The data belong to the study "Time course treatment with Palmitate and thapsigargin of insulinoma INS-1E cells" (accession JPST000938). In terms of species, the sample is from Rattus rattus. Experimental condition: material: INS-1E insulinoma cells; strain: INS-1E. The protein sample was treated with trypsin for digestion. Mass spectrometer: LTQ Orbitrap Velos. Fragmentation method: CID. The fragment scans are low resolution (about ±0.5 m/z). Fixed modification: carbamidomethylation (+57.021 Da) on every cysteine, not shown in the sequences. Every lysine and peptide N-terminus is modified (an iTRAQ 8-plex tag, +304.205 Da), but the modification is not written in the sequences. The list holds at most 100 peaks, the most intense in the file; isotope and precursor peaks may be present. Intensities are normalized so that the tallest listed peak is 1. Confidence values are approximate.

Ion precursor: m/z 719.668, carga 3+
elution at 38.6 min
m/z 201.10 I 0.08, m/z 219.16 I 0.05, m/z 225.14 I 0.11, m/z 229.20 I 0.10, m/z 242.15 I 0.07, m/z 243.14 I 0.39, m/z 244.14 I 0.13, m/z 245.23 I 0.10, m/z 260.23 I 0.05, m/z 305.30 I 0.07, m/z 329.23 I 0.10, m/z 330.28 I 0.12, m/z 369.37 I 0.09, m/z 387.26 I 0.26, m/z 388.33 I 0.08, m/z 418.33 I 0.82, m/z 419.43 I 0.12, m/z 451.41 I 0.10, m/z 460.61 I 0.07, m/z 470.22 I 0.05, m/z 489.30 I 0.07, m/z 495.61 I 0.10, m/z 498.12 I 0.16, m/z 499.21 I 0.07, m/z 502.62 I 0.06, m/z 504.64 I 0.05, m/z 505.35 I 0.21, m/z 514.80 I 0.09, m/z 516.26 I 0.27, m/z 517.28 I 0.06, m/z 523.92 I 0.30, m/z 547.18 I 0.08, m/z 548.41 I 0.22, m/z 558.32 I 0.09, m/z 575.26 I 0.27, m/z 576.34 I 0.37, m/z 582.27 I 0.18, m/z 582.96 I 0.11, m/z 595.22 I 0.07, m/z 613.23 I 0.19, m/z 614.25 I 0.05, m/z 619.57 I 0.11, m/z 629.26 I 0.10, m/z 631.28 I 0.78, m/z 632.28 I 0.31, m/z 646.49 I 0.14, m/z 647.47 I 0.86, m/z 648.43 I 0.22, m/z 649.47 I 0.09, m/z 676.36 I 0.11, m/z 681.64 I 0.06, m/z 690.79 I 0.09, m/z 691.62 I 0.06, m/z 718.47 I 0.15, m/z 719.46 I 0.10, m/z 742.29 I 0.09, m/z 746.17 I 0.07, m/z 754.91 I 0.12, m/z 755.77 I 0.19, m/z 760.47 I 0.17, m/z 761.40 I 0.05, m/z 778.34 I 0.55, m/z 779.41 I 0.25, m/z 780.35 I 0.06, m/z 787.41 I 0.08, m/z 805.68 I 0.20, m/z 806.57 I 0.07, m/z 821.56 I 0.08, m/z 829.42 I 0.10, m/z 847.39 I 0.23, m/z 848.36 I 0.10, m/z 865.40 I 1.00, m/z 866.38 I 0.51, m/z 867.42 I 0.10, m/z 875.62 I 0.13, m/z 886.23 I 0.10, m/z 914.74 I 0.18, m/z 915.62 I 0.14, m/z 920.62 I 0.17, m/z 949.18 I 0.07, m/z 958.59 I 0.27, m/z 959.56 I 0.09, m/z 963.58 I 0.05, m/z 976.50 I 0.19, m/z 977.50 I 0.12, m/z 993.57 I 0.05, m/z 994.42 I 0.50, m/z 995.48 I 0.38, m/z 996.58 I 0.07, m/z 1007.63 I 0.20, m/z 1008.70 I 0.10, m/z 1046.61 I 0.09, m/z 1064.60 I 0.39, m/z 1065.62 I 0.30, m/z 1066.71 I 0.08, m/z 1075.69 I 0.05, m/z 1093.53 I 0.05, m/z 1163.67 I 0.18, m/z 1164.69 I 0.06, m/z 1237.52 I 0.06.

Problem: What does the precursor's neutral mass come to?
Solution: The value is 2155.982 Da, the product of (m/z − 1.00728) and 3.

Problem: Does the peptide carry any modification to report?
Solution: No modification to report.

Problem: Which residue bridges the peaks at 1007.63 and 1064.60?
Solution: It works out to 56.97, which fits glycine (G) (residue mass 57.02).

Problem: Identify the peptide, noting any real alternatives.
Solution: ISAAASDSGVESFDEGSSH
ID confidence: firm

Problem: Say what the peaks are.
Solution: 243.14 y(2); 330.28 y(3); 387.26 y(4); 516.26 y(5); 631.28 y(6); 778.34 y(7); 865.40 y(8); 994.42 y(9); 1093.53 y(10); 547.18 y(10)++; 1237.52 y(12); 619.57 y(12)++; 755.77 y(15)++; 418.33 b(1); 505.35 b(2); 647.47 b(4); 920.62 b(7); 1007.63 b(8); 1064.60 b(9); 1163.67 b(10); 582.27 b(10)++; 821.56 b(14)++; 886.23 b(15)++; 914.74 b(16)++; 225.14 y(2)-H2O; 613.23 y(6)-H2O; 847.39 y(8)-H2O; 787.41 b(6)-H2O; 1046.61 b(9)-H2O; 523.92 b(9)-H2O++; 754.91 b(13)-H2O++; 949.18 b(17)-H2O++; 548.41 a(3); 388.33 y(4) isotope; 419.43 b(1) isotope; 517.28 y(5) isotope; 614.25 y(6)-H2O isotope; 632.28 y(6) isotope; 648.43 b(4) isotope; 779.41 y(7) isotope; 848.36 y(8)-H2O isotope; 866.38 y(8) isotope; 995.48 y(9) isotope; 1008.70 b(8) isotope; 1065.62 b(9) isotope; 1164.69 b(10) isotope

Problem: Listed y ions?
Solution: y2, y3, y4, y5, y6, y7, y8, y9, y10, y12 and y15.